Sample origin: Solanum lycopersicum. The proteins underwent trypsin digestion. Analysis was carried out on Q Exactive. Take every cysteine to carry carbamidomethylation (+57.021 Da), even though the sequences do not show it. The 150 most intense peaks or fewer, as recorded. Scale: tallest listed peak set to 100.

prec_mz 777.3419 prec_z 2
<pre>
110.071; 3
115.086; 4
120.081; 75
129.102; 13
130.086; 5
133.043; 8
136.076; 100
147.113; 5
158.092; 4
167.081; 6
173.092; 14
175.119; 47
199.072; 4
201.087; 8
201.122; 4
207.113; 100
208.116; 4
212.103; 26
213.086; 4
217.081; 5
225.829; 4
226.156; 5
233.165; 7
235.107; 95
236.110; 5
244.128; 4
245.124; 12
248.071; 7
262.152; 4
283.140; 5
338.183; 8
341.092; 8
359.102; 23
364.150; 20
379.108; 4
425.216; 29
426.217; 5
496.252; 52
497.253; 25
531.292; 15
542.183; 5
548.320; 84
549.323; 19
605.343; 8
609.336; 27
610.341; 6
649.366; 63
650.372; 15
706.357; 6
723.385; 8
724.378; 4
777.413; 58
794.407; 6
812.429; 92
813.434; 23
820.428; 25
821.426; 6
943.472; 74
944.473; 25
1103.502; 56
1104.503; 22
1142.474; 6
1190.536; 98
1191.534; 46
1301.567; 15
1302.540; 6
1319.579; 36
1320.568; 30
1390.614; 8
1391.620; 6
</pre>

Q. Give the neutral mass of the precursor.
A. 1552.669 Da, the result of (m/z minus 1.00728) times 2.

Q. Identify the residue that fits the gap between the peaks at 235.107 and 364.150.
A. The step is 129.043; glutamate (E) has residue mass 129.043 and matches it.

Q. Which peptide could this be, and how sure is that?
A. YAESCMYTPLYR - 99%

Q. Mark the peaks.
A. 136.08 (Y immonium) | 207.11 (a2) | 1190.54 (y9) | 235.11 (b2) | 812.43 (y6) | 548.32 (y4) | 943.47 (y7) | 649.37 (y5) | 1103.50 (y8) | 175.12 (y1) | 1191.53 (y9 M+1) | 1319.58 (y10) | 944.47 (y7 M+1) | 813.43 (y6 M+1) | 1104.50 (y8 M+1) | 364.15 (b3) | 549.32 (y4 M+1) | 531.29 (y4-NH3) | 1301.57 (y10-H2O) | 650.37 (y5 M+1) | 173.09 (int AE-CO) | 201.09 (int AE) | 1390.61 (y11) | 133.04 (C(cam) immonium) | 338.18 (y2) | 248.07 (int SC) | 1391.62 (y11 M+1) | 1302.54 (y10-NH3) | 217.08 (int ES) | 236.11 (b2 M+1) | 158.09 (y1-NH3) | 379.11 (int SCM) | 199.07 (int ES-H2O) | 208.12 (a2 M+1)